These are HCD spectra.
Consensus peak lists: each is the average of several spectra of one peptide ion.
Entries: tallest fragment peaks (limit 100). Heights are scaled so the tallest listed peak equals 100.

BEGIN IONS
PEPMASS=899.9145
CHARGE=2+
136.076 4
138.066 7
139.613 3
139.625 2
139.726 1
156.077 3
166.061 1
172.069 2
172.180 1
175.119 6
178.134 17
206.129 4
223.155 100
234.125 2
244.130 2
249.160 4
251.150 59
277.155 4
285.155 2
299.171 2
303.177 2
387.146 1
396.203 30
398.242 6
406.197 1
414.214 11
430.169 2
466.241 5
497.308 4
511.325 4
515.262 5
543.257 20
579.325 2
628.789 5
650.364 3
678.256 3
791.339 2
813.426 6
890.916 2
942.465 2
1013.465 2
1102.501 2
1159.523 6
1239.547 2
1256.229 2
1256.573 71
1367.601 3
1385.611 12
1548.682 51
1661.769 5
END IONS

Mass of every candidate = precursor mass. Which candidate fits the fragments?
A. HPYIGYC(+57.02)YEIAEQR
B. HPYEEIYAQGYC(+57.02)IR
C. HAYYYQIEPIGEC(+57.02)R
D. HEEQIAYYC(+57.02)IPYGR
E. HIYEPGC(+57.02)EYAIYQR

Pick E, HIYEPGC(+57.02)EYAIYQR.

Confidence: 99%
Peak identities: a2+ (223.155); y10+ (1256.573); b2+ (251.150); y12+ (1548.682); b3-H2O+ (396.203); b4+ (543.257); y11+ (1385.611); b3+ (414.214); y1+ (175.119); y9+ (1159.523); y6+ (813.426); y3+ (466.241); y13+ (1661.769); y10++ (628.789); a4+ (515.262); immonium Y (136.076); IY internal (277.155); IY-CO internal (249.160); y5+ (650.364); PGC(+57.02)EYA internal (678.256); y11-H2O+ (1367.601); y7+ (942.465); y4+ (579.325); y8+ (1102.501); p-H2O++ (890.916); y2+ (303.177); y10-NH3+ (1239.547); IYE internal (406.197)